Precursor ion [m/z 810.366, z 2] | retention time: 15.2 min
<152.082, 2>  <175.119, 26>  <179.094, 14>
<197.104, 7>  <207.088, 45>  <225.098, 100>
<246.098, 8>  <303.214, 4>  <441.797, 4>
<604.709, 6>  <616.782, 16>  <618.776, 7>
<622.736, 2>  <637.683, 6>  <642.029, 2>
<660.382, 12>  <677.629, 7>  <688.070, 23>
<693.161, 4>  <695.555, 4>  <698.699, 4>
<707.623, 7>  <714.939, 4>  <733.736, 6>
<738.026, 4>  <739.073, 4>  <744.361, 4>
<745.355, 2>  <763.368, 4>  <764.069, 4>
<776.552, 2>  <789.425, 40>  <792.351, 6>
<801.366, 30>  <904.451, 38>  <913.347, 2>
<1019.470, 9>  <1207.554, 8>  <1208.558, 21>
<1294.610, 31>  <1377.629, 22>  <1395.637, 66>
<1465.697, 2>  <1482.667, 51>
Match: HSTSSTDDEAQSAKR - 0.99
Molecular formula: C62H102N22O29
Calculated mass: 1618.7183 Da
Share of listed intensity explained: 68%
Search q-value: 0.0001
Precursor neutral mass: 1618.717 Da
Interpreted peaks:
225.098	b2
1395.637	y13
1482.667	y14
207.088	b2-H2O
789.425	y7
904.451	y8
801.366	p-H2O++
175.119	y1
1377.629	y13-H2O
660.382	y6
1019.470	y9
1207.554	y11
197.104	a2
303.214	y2

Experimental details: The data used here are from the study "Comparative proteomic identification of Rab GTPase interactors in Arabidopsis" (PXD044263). This sample is of Arabidopsis thaliana origin. Sample conditions: strain: Col-0; material: roots; treatment: naphthyl acetic acid; dose: 5 µM; time: 3 days after treatment (17 days growth); medium: 0.3x Murashige and Skoog, 1% sucrose, liquid; extract: anti-GFP co-immunoprecipitation of crosslinked microsomes. Proteins were subjected to digestion with trypsin. MS instrument: Q Exactive.